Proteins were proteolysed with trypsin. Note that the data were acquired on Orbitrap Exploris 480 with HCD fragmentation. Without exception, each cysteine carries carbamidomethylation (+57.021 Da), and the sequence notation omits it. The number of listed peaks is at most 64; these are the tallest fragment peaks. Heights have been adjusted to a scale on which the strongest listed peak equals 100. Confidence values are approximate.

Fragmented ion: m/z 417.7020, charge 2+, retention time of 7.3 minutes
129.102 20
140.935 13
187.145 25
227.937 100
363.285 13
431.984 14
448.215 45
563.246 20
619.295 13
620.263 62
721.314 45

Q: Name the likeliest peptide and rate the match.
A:
#1 ITGN(+0.98)SGER	99%

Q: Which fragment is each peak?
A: 187.145 -> a2; 448.215 -> y4; 563.246 -> y5; 620.263 -> y6; 721.314 -> y7

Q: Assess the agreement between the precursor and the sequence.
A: +1.8 ppm, based on a calculated m/z of 417.7012.

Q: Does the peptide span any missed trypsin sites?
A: No.

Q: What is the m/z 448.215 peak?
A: Ion y4 is the peak at m/z 448.215: the last 4 residues (SGER), charge 1+.